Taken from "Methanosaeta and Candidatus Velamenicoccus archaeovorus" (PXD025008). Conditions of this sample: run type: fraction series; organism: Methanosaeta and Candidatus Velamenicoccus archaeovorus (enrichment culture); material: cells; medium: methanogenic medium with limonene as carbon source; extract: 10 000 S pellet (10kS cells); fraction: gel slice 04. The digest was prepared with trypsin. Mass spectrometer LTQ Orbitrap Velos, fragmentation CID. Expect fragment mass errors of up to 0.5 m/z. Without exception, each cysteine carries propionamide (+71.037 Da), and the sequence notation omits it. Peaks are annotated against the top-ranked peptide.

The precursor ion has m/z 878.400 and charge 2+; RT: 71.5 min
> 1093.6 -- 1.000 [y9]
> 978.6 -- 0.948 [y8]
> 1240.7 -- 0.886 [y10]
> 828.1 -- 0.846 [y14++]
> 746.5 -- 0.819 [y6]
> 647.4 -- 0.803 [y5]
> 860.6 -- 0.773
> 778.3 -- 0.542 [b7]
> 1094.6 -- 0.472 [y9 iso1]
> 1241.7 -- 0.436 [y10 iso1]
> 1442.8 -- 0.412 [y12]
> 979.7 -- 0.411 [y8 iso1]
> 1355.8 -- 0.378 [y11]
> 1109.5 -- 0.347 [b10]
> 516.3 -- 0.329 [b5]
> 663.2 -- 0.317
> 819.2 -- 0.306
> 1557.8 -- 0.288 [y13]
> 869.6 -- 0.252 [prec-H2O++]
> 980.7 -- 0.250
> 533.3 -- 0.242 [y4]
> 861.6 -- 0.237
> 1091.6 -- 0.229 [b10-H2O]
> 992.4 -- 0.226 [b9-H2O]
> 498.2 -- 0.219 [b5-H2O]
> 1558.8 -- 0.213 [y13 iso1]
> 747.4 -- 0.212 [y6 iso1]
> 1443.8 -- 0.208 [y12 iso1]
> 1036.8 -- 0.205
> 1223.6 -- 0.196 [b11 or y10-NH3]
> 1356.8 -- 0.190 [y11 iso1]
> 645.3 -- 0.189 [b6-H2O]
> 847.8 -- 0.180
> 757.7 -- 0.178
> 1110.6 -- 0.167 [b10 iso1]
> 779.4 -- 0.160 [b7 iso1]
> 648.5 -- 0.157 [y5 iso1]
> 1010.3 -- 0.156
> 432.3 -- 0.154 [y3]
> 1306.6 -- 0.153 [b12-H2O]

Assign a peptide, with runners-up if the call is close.
TPDSDFDTMVNTWVK
Chance of being right: 99%
Next best: nothing close